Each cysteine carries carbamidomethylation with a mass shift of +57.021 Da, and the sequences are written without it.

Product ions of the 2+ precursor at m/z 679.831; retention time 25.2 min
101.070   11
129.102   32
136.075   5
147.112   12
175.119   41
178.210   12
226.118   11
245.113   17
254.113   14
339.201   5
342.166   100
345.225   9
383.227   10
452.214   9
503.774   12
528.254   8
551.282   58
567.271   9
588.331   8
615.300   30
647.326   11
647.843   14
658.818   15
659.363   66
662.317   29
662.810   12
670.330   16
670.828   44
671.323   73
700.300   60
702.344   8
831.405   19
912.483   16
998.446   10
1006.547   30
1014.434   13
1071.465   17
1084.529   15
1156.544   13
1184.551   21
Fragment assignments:
m/z 101.070: a2+
m/z 175.119: y1+
m/z 345.225: y3+
m/z 528.254: b6+
m/z 551.282: y11++
m/z 567.271: b7-H2O+
m/z 588.331: y5+
m/z 659.363: y6+
m/z 670.828: prec-H2O++
m/z 671.323: prec-NH3++
m/z 700.300: b8+
m/z 831.405: y8+
m/z 1014.434: b11+
m/z 1071.465: b12+
m/z 1084.529: y11-NH3+
m/z 1156.544: a13+
m/z 1184.551: b13+
Ranking:
#1 GAEGGRGDAGWGLR, confident, 99%
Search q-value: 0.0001
Order not shown by the fragments: G1-E3, G4-R6, G7-D8, G10-W11

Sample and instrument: Experimental condition: run type: standard; material: synthetic tryptic peptide pool. The instrument in this experiment was Orbitrap Fusion ETD; ions were fragmented by HCD. Sample: chemically synthesised peptides.